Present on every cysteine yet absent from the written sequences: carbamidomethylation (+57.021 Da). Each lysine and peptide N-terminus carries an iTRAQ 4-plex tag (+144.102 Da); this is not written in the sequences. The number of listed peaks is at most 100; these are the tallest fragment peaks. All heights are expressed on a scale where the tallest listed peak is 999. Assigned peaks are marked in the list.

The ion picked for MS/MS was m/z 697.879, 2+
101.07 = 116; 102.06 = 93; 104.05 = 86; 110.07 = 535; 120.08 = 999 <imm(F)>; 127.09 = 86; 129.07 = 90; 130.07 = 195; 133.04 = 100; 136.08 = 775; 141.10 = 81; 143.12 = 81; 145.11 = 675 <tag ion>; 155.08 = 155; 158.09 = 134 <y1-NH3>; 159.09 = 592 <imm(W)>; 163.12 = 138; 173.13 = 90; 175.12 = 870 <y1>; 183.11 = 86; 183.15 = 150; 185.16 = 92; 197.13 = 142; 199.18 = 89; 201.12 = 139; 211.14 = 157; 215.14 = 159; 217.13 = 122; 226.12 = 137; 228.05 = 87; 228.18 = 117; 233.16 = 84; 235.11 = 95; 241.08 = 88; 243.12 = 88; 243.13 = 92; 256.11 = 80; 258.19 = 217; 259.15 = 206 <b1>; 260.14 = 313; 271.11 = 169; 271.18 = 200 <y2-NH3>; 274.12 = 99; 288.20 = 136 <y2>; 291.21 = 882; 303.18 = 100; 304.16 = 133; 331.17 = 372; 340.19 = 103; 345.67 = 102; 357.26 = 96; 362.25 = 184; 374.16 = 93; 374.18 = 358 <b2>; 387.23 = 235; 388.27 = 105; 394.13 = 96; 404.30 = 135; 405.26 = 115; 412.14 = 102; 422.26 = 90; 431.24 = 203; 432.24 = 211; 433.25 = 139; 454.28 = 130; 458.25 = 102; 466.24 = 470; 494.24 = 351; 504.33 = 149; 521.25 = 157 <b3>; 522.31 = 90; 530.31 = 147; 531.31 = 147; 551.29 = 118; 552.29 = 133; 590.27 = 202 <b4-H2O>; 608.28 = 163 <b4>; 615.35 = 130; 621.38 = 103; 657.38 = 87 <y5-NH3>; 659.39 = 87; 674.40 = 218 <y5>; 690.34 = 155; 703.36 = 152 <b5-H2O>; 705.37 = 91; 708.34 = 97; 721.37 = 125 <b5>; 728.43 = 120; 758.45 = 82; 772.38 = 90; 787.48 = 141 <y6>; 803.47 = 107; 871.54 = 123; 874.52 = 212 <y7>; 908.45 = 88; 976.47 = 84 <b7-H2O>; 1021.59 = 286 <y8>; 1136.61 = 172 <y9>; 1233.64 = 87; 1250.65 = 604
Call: NDFSIWSILR
Estimated confidence: 0.99
Molecular formula: C62[13C]3H99N16[15N]O17
Theoretical neutral mass: 1393.7476 Da
Matched intensity: 33%
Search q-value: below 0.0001
Organism: Mus musculus
Precursor neutral mass: 1393.743 Da

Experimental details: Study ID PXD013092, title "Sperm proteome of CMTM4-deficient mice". The sample comes from Mus musculus. Pooled sperm proteins reduced with DTT, alkylated with iodoacetamide, trypsin digested overnight, iTRAQ labelled; analysed on a Q Exactive. The sample: material: sperm; itraq mix: Cmtm4 knockout and wild type. Proteins were subjected to digestion with trypsin. MS used: Q Exactive.